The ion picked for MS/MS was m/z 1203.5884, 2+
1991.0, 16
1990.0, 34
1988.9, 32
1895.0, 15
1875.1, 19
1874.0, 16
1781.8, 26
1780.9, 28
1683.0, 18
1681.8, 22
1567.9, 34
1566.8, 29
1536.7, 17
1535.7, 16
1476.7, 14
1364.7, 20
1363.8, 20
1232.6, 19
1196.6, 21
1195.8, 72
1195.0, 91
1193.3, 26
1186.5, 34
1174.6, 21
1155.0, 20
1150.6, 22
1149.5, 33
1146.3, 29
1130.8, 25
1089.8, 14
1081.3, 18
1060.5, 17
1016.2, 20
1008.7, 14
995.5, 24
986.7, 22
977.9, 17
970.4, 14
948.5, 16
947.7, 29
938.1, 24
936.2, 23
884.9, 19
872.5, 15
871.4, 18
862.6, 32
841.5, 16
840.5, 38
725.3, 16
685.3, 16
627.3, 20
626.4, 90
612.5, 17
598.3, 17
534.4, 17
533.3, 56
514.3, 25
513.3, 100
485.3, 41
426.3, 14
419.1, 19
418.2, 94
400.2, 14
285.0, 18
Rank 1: unassigned
Observed mass: 2405.162 Da

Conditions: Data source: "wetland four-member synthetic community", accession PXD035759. Recorded for this sample: organism: Ruminiclostridium cellulolyticum + Desulfovibrio vulgaris + Methanospirillum hungatei + Methanosaeta concilii; strain: H10 + Hildenborough + JF-1 + GP6; material: cells (quad-culture cell pellet); medium: modified VM medium with 10 g/L cellulose. The proteins were cleaved with trypsin. Spectra were recorded on LTQ Orbitrap Elite using HCD fragmentation. The fragment scans are low resolution (about ±0.5 m/z).